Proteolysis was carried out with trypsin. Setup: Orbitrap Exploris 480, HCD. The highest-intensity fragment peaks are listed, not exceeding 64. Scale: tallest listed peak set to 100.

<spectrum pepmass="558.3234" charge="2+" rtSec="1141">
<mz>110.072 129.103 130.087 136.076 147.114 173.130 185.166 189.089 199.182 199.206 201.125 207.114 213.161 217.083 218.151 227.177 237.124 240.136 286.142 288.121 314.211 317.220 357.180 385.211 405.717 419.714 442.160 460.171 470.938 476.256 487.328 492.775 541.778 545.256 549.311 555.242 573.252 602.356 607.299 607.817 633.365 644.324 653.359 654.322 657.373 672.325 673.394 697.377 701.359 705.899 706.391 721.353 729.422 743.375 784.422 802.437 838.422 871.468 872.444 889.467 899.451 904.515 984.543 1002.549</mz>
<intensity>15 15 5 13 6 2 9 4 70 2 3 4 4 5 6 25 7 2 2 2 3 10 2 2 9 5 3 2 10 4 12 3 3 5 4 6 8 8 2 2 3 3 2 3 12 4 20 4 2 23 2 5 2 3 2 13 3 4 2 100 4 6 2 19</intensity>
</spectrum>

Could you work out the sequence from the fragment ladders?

With a charge of 2+, the precursor at m/z 558.3234 amounts to 1114.632 Da as a neutral molecule.

y ladder from the C-terminus, baseline water + proton = 19.018:
y1 147.114: +128.096 = K
y2 218.151: +71.037 = A
y3 317.220: +99.069 = V
y5 487.328: +170.108 = a gap (could be A + V, or G + L/I, in either order)
y6 602.356: +115.028 = D
y7 673.394: +71.038 = A
y8 802.437: +129.043 = E
y9 889.467: +87.030 = S
y10 1002.549: +113.082 = L/I
From the end of the y ladder to the whole peptide (MH+): 113.09 = L/I

The b series is read from the N-terminus and starts from a proton (1.007):
b2 227.177: +226.170 = perhaps L/I + L/I
b3 314.211: +87.034 = S

What the steps support is LLSEAD(170.108 Da)VAK; they leave the rest open. Read L as L or I.

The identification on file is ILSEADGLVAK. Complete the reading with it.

170.108: GL, 170.106 by calculation
Peptide mass: 1114.623 Da (calculated).

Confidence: confident
Fragment assignments:
y1-H2O	129.103
y1-NH3	130.087
y1	147.114
int(LV-CO)	185.166
int(SE-CO)	189.089
a2	199.182
y2-NH3	201.125
int(LV)	213.161
int(SE)	217.083
y2	218.151
b2	227.177
int(DGL)	286.142
int(SEA)	288.121
b3	314.211
y3	317.220
int(ADGL)	357.180
int(DGLV)	385.211
y5	487.328
y10-H2O^2+	492.775
parent-H2O^2+	549.311
y6	602.356
y7	673.394
y8-H2O	784.422
y8	802.437
y9-NH3	872.444
y9	889.467
y10-H2O	984.543
y10	1002.549